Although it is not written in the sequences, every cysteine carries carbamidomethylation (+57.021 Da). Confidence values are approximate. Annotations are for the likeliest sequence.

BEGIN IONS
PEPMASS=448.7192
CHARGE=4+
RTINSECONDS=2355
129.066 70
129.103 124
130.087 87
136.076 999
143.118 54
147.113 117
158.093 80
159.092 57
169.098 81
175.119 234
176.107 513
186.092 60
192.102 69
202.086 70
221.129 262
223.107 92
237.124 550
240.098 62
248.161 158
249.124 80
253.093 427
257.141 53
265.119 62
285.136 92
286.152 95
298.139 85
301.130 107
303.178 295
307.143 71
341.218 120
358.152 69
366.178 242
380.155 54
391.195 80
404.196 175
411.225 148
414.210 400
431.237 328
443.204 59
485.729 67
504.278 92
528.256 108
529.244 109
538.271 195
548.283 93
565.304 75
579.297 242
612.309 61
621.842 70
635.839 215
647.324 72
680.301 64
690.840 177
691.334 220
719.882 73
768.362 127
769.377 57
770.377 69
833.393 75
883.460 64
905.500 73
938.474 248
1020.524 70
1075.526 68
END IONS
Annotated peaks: 147.113 -> y1 | 248.161 -> y2 | 411.225 -> y3 | 548.283 -> y4 | 768.362 -> y6 | 938.474 -> y8 | 1075.526 -> y9 | 538.271 -> y9 2+ | 647.324 -> y11 2+ | 690.840 -> y12 2+ | 249.124 -> b2 | 129.103 -> y1-H2O | 130.087 -> y1-NH3 | 221.129 -> a2 | 358.152 -> int. GYH | 443.204 -> int. SAFH | 136.076 -> imm(Y)
Top hit: FTYSAFHGIGYHYTK, confident, 99%
PTMs: none
Monoisotopic mass: 1790.8417 Da
Cleavages seen: 10 of 14
Precursor neutral mass: 1790.848 Da

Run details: enzyme=trypsin. Dissociation method: HCD.